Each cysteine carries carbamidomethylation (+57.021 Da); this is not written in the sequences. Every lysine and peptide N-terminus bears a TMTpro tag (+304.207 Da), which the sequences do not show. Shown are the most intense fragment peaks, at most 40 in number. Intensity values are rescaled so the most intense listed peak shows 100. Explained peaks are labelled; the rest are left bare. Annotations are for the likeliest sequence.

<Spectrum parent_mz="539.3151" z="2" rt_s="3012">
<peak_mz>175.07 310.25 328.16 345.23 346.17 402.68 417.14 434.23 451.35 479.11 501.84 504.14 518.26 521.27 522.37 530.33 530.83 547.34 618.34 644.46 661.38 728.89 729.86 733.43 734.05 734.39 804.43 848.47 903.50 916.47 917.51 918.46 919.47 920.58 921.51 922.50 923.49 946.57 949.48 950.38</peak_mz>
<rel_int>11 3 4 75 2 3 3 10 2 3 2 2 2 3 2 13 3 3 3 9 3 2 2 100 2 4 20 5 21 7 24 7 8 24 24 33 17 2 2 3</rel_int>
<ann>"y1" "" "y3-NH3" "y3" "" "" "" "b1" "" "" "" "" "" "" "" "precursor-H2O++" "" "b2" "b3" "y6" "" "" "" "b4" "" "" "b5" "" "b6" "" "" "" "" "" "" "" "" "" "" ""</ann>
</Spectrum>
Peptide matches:
  ELADAVR (prob. 80%)
  EIADAVR (prob. 20%)

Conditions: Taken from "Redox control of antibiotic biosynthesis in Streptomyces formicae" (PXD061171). This one is from Streptomyces formicae. Sample conditions: material: whole-cell biomass; medium: SFM agar; time: 5 days growth. Proteins were digested with trypsin. Fragment spectra were generated by CID and measured on Orbitrap Eclipse. Fragments were measured at unit resolution, so match them within 0.5 m/z.